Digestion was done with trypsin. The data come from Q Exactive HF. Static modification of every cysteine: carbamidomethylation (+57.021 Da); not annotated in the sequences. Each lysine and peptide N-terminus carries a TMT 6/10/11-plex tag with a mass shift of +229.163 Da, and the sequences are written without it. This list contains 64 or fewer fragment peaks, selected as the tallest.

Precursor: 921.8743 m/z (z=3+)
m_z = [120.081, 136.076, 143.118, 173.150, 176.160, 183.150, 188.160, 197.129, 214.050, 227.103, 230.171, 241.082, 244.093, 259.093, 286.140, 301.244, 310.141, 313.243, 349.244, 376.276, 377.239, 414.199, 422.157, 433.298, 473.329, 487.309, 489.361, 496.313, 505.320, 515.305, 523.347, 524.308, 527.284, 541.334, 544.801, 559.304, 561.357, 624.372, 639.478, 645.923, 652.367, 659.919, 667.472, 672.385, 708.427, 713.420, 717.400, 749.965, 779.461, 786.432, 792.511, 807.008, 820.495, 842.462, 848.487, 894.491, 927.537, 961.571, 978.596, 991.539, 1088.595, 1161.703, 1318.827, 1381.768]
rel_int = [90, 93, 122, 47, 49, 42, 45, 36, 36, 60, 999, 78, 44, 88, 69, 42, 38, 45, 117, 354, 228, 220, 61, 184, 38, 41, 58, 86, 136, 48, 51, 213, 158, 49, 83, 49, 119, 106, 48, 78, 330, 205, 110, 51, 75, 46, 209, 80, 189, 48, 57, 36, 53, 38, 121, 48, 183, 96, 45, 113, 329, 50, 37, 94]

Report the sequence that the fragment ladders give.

The precursor's neutral mass is 2762.601 Da, given m/z 921.8743 and charge 3+.

The y ladder begins at 19.018 (water plus a proton) and is read from the C-terminus:
y1 376.276: +357.258 = K(+229.16)
y2 433.298: +57.022 = G
y3 561.357: +128.059 = Q
y4 708.427: +147.070 = F
y5 779.461: +71.034 = A
y6 894.491: +115.030 = D
y7 991.539: +97.048 = P
y8 1088.595: +97.056 = P
From the final y ion to the full peptide (MH+): 1675.01 = a stretch of undetermined residues

b series, read from the N-terminus, beginning at a proton (1.007):
b1 377.239: +376.232 = F with the terminal +229.16
b2 524.308: +147.069 = F
b3 652.367: +128.059 = Q
b5 848.487: +196.120 = possibly P + V
b6 961.571: +113.084 = L/I
b7 1318.827: +357.256 = K(+229.16)

From b 1318.827, y 1088.595 and the neutral mass: 357.19 = a stretch of undetermined residues

Combined: FFQ{196.120}LK{357.19}PPDAFQGK. These steps give only the mass of each gap. Leu and Ile weigh the same, so both are written L.

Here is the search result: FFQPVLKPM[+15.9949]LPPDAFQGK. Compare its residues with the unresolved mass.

196.120: PV, 196.121 by calculation
357.19: PM[+15.9949]L, 357.172 by calculation
The peptide's calculated mass is 2762.580 Da.

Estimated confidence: 99%
Interpreted peaks: 120.081 [F immonium]; 197.129 [int PV]; 230.171 [whole tag]; 310.141 [int PPD]; 349.244 [a1+]; 376.276 [y1+]; 377.239 [b1+]; 433.298 [y2+]; 496.313 [a2+]; 524.308 [b2+]; 544.801 [y8++]; 561.357 [y3+]; 624.372 [a3+]; 652.367 [b3+]; 659.919 [b7++]; 667.472 [int PVLK]; 708.427 [y4+]; 779.461 [y5+]; 820.495 [a5+]; 848.487 [b5+]; 894.491 [y6+]; 961.571 [b6+]; 991.539 [y7+]; 1088.595 [y8+]; 1318.827 [b7+]; 1381.768 [y11-CH4SO+]